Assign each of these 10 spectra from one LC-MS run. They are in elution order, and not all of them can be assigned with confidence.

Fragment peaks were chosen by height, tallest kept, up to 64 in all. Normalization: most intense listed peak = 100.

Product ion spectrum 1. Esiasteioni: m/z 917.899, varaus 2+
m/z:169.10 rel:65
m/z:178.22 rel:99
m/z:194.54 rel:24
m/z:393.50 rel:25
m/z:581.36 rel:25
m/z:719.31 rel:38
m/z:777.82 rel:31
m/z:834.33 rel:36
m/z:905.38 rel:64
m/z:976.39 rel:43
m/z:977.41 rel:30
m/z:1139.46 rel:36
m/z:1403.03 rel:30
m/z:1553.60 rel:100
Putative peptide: APLPSDDYAADESC(+57.02)APR
Confidence: 90%
Theoretical neutral mass: 1833.7839 Da; Cleavages seen: 7 of 16; Protein: KICSTOR complex protein SZT2 (SZT2, Q5T011); Observed mass: 1833.783 Da
Fragment annotation:
m/z:169.10 rel:65 ann:b2
m/z:178.22 rel:99 ann:?
m/z:194.54 rel:24 ann:?
m/z:393.50 rel:25 ann:?
m/z:581.36 rel:25 ann:?
m/z:719.31 rel:38 ann:y6
m/z:777.82 rel:31 ann:?
m/z:834.33 rel:36 ann:y7
m/z:905.38 rel:64 ann:y8
m/z:976.39 rel:43 ann:y9
m/z:977.41 rel:30 ann:?
m/z:1139.46 rel:36 ann:y10
m/z:1403.03 rel:30 ann:?
m/z:1553.60 rel:100 ann:y14

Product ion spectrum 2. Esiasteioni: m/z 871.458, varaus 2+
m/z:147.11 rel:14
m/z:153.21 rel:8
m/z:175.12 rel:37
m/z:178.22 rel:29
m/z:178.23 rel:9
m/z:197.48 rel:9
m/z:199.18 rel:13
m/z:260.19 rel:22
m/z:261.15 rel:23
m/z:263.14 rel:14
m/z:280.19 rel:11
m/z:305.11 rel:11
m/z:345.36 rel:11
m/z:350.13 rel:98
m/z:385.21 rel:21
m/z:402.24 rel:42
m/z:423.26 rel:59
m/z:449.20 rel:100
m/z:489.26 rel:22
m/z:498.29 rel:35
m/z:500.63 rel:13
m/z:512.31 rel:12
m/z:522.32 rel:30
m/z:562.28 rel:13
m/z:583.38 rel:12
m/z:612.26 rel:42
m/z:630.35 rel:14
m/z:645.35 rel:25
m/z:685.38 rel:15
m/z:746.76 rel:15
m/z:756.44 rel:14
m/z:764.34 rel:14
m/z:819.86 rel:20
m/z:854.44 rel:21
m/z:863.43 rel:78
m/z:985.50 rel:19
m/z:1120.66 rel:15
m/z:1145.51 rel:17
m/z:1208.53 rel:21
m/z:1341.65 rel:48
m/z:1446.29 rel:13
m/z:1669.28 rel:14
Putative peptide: unknown
Observed mass: 1740.901 Da

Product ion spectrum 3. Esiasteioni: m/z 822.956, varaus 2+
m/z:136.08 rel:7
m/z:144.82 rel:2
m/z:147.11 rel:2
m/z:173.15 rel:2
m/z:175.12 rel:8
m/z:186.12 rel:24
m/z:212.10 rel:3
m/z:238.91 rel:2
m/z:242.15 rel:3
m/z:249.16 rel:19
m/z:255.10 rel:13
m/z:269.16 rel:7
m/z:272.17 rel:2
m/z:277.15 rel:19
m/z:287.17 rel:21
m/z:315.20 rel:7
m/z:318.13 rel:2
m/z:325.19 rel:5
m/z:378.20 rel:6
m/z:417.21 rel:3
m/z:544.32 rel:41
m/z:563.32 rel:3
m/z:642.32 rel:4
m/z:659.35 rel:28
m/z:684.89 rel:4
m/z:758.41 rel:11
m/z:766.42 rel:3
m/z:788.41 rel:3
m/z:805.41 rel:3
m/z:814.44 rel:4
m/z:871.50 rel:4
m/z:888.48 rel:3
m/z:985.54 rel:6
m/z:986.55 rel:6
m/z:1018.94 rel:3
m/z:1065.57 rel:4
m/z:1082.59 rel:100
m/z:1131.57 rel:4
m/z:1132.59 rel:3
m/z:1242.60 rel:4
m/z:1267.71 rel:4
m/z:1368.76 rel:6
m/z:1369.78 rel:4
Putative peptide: no reliable match
Observed mass: 1643.897 Da

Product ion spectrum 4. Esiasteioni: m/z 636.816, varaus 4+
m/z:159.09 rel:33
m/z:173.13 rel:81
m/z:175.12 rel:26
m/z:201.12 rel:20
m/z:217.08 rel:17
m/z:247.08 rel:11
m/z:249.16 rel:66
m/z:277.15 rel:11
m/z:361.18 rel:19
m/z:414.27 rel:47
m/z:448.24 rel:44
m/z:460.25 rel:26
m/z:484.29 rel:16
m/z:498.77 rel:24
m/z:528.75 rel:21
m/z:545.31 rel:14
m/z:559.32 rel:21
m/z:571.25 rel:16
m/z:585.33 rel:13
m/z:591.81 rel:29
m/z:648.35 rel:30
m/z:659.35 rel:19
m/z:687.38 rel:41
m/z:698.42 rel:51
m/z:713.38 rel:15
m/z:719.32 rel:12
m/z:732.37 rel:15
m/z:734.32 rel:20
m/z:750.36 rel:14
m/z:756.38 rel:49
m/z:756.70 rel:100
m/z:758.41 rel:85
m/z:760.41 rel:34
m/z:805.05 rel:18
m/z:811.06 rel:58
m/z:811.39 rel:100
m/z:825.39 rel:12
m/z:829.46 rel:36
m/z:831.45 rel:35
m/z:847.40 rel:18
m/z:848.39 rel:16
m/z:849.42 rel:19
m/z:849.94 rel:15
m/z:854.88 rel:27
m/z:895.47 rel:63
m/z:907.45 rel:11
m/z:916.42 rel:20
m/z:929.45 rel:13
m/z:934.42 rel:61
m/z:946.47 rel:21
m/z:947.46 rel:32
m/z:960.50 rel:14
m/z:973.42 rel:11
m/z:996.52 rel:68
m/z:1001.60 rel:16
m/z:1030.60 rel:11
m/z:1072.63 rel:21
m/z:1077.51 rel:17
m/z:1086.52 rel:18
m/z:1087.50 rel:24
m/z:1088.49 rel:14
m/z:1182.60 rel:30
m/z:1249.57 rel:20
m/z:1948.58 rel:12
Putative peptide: IYSRPDDSVSELWTHAQVVGER
Confidence: 99%
Theoretical neutral mass: 2543.2405 Da; Cleavages seen: 16 of 21; Protein: Retinol-binding protein 3 (RBP3, P10745); Observed mass: 2543.235 Da
Fragment annotation:
m/z:159.09 rel:33 ann:imm(W)
m/z:173.13 rel:81 ann:?
m/z:175.12 rel:26 ann:y1
m/z:201.12 rel:20 ann:?
m/z:217.08 rel:17 ann:int SE
m/z:247.08 rel:11 ann:?
m/z:249.16 rel:66 ann:a2
m/z:277.15 rel:11 ann:b2
m/z:361.18 rel:19 ann:y3
m/z:414.27 rel:47 ann:?
m/z:448.24 rel:44 ann:y8^2+
m/z:460.25 rel:26 ann:y4
m/z:484.29 rel:16 ann:?
m/z:498.77 rel:24 ann:y9^2+
m/z:528.75 rel:21 ann:?
m/z:545.31 rel:14 ann:?
m/z:559.32 rel:21 ann:y5
m/z:571.25 rel:16 ann:?
m/z:585.33 rel:13 ann:?
m/z:591.81 rel:29 ann:y10^2+
m/z:648.35 rel:30 ann:y11^2+
m/z:659.35 rel:19 ann:?
m/z:687.38 rel:41 ann:y6
m/z:698.42 rel:51 ann:?
m/z:713.38 rel:15 ann:?
m/z:719.32 rel:12 ann:?
m/z:732.37 rel:15 ann:b6
m/z:734.32 rel:20 ann:?
m/z:750.36 rel:14 ann:?
m/z:756.38 rel:49 ann:y13^2+
m/z:756.70 rel:100 ann:y20^3+
m/z:758.41 rel:85 ann:y7
m/z:760.41 rel:34 ann:?
m/z:805.05 rel:18 ann:?
m/z:811.06 rel:58 ann:y21^3+
m/z:811.39 rel:100 ann:y21^3+ isotope
m/z:825.39 rel:12 ann:b14^2+
m/z:829.46 rel:36 ann:?
m/z:831.45 rel:35 ann:?
m/z:847.40 rel:18 ann:b7
m/z:848.39 rel:16 ann:?
m/z:849.42 rel:19 ann:y15^2+
m/z:849.94 rel:15 ann:?
m/z:854.88 rel:27 ann:?
m/z:895.47 rel:63 ann:y8
m/z:907.45 rel:11 ann:?
m/z:916.42 rel:20 ann:b8-18
m/z:929.45 rel:13 ann:b16^2+
m/z:934.42 rel:61 ann:b8
m/z:946.47 rel:21 ann:?
m/z:947.46 rel:32 ann:?
m/z:960.50 rel:14 ann:?
m/z:973.42 rel:11 ann:?
m/z:996.52 rel:68 ann:y9
m/z:1001.60 rel:16 ann:?
m/z:1030.60 rel:11 ann:?
m/z:1072.63 rel:21 ann:?
m/z:1077.51 rel:17 ann:?
m/z:1086.52 rel:18 ann:?
m/z:1087.50 rel:24 ann:?
m/z:1088.49 rel:14 ann:?
m/z:1182.60 rel:30 ann:y10
m/z:1249.57 rel:20 ann:b11
m/z:1948.58 rel:12 ann:?
Looks chimeric with: KGQAVTLMMDATNMPAVK [z=3] - y4 414.27, b5 484.29, y5 545.31, b6 585.33, y6 659.35, b7 698.42, y7 760.41, b8 829.46, y9 946.47, b9 960.50, y10 1077.51

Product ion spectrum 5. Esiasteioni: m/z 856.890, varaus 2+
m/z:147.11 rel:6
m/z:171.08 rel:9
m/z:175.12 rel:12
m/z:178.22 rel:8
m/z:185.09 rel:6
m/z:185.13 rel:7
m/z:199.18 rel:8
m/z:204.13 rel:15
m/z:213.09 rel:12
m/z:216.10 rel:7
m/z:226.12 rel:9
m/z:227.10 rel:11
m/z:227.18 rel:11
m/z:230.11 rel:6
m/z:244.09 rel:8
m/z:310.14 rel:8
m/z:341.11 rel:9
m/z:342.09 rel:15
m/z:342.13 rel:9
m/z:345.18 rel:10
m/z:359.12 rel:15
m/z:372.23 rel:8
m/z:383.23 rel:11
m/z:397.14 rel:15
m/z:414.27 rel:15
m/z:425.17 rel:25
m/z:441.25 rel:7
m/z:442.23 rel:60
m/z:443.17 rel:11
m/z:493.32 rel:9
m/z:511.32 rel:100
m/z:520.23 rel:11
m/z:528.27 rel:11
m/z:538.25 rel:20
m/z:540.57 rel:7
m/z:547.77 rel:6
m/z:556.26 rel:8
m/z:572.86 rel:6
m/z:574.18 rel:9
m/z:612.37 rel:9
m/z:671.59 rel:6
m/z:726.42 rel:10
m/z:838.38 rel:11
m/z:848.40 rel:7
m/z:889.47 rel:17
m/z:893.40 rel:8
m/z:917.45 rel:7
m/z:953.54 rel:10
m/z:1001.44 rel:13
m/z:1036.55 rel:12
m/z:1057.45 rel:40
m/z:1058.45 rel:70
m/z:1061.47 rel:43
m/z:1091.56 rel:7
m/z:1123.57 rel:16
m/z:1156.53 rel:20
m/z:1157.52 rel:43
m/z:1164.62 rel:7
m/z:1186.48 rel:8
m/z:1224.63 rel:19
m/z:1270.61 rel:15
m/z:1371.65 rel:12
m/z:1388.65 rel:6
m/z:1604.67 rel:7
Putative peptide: unidentified
Observed mass: 1711.765 Da

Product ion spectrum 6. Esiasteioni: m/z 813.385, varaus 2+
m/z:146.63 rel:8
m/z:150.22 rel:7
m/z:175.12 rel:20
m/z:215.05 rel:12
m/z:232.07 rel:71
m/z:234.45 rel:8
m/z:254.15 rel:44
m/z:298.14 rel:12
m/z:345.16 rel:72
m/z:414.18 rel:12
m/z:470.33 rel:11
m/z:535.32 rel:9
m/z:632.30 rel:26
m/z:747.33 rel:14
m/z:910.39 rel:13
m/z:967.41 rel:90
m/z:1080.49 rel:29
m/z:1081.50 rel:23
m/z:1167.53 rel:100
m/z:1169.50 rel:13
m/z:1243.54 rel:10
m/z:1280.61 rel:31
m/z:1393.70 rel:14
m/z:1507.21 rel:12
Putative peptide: no confident match
Observed mass: 1624.755 Da
A peptide near this m/z would explain some peaks: AC(+57.02)LISLGYDVENDR [z=2] - y1 175.12, b2 232.07, b3 345.16, y5 632.30, y6 747.33, y7 910.39, y8 967.41, y10 1167.53, y11 1280.61, y12 1393.70

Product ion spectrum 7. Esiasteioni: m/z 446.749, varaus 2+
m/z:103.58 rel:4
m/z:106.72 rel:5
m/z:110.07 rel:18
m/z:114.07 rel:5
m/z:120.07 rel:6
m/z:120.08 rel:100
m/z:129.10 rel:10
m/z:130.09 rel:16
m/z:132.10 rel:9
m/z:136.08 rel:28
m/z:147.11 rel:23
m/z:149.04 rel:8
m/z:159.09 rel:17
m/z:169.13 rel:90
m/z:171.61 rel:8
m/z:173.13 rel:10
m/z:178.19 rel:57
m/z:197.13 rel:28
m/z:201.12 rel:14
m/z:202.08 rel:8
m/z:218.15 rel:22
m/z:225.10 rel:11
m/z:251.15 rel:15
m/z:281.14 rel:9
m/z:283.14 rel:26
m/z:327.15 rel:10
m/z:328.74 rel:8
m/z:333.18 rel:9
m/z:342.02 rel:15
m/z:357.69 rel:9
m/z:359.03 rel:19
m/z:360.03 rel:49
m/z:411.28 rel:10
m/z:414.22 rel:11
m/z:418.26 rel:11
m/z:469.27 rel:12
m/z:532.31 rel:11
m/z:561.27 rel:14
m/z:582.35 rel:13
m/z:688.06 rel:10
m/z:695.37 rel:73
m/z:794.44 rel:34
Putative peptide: KQSMISAK
Confidence: 50%
Observed mass: 891.483 Da
Fragment annotation:
m/z:103.58 rel:4 ann:?
m/z:106.72 rel:5 ann:?
m/z:110.07 rel:18 ann:?
m/z:114.07 rel:5 ann:?
m/z:120.07 rel:6 ann:?
m/z:120.08 rel:100 ann:?
m/z:129.10 rel:10 ann:y1-18
m/z:130.09 rel:16 ann:y1-17
m/z:132.10 rel:9 ann:?
m/z:136.08 rel:28 ann:?
m/z:147.11 rel:23 ann:y1
m/z:149.04 rel:8 ann:?
m/z:159.09 rel:17 ann:?
m/z:169.13 rel:90 ann:?
m/z:171.61 rel:8 ann:?
m/z:173.13 rel:10 ann:?
m/z:178.19 rel:57 ann:?
m/z:197.13 rel:28 ann:?
m/z:201.12 rel:14 ann:y2-17
m/z:202.08 rel:8 ann:?
m/z:218.15 rel:22 ann:y2
m/z:225.10 rel:11 ann:?
m/z:251.15 rel:15 ann:?
m/z:281.14 rel:9 ann:?
m/z:283.14 rel:26 ann:?
m/z:327.15 rel:10 ann:?
m/z:328.74 rel:8 ann:?
m/z:333.18 rel:9 ann:?
m/z:342.02 rel:15 ann:?
m/z:357.69 rel:9 ann:?
m/z:359.03 rel:19 ann:?
m/z:360.03 rel:49 ann:?
m/z:411.28 rel:10 ann:?
m/z:414.22 rel:11 ann:?
m/z:418.26 rel:11 ann:y4
m/z:469.27 rel:12 ann:?
m/z:532.31 rel:11 ann:?
m/z:561.27 rel:14 ann:?
m/z:582.35 rel:13 ann:?
m/z:688.06 rel:10 ann:?
m/z:695.37 rel:73 ann:?
m/z:794.44 rel:34 ann:?

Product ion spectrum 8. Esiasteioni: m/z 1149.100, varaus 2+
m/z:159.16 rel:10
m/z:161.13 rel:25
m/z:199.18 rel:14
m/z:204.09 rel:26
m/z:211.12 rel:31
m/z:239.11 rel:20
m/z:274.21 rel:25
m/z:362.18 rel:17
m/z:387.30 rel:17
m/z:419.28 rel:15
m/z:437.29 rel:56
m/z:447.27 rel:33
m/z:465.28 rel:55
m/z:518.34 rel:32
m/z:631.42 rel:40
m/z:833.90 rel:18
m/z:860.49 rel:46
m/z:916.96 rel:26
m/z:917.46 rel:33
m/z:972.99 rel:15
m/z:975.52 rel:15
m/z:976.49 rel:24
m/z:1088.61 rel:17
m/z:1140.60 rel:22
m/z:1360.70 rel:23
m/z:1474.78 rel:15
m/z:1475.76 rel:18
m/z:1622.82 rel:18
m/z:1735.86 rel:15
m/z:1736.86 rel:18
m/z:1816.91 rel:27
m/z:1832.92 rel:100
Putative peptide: not identified
Observed mass: 2296.185 Da

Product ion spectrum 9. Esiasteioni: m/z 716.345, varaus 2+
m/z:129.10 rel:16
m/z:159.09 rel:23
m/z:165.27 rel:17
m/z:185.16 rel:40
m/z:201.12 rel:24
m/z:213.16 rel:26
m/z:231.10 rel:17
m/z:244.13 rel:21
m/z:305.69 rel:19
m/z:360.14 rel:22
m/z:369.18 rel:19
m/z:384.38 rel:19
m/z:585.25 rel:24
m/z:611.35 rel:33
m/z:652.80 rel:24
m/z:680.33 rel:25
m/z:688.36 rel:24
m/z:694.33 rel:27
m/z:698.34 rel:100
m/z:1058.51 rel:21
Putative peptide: not identified
Observed mass: 1430.675 Da

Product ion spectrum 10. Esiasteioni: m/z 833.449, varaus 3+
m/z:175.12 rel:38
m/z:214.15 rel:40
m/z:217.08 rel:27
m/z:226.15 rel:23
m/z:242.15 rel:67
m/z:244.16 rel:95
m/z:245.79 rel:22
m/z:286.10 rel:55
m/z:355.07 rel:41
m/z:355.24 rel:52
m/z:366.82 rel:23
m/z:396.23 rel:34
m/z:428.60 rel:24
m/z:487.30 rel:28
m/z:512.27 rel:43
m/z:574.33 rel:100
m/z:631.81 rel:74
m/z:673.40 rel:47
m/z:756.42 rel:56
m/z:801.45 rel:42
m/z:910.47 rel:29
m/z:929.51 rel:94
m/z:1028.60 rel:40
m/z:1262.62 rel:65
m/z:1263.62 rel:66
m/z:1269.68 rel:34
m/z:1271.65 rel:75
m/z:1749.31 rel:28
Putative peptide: QLIPALVNYSQGGEVQQVSQAIR
Confidence: 90%
Theoretical neutral mass: 2497.3289 Da; Cleavages seen: 9 of 22; Protein: Vacuolar protein sorting-associated protein 18 homolog (VPS18, Q9P253); Observed mass: 2497.325 Da
Fragment annotation:
m/z:175.12 rel:38 ann:y1
m/z:214.15 rel:40 ann:a2
m/z:217.08 rel:27 ann:?
m/z:226.15 rel:23 ann:?
m/z:242.15 rel:67 ann:b2
m/z:244.16 rel:95 ann:?
m/z:245.79 rel:22 ann:?
m/z:286.10 rel:55 ann:?
m/z:355.07 rel:41 ann:?
m/z:355.24 rel:52 ann:b3
m/z:366.82 rel:23 ann:?
m/z:396.23 rel:34 ann:?
m/z:428.60 rel:24 ann:?
m/z:487.30 rel:28 ann:y4
m/z:512.27 rel:43 ann:?
m/z:574.33 rel:100 ann:y5
m/z:631.81 rel:74 ann:?
m/z:673.40 rel:47 ann:y6
m/z:756.42 rel:56 ann:?
m/z:801.45 rel:42 ann:y7
m/z:910.47 rel:29 ann:?
m/z:929.51 rel:94 ann:y8
m/z:1028.60 rel:40 ann:?
m/z:1262.62 rel:65 ann:?
m/z:1263.62 rel:66 ann:?
m/z:1269.68 rel:34 ann:?
m/z:1271.65 rel:75 ann:y12
m/z:1749.31 rel:28 ann:?

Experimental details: The sample originates from Homo sapiens. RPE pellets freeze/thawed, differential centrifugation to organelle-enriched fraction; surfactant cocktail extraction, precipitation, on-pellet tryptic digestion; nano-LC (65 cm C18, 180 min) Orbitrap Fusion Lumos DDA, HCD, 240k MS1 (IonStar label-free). The sample: material: retinal pigment epithelium, organelle-enriched fraction; clinical group: no AMD (Minnesota Grading System stage 1). The enzyme used for digestion was trypsin. Instrument used: Orbitrap Fusion Lumos.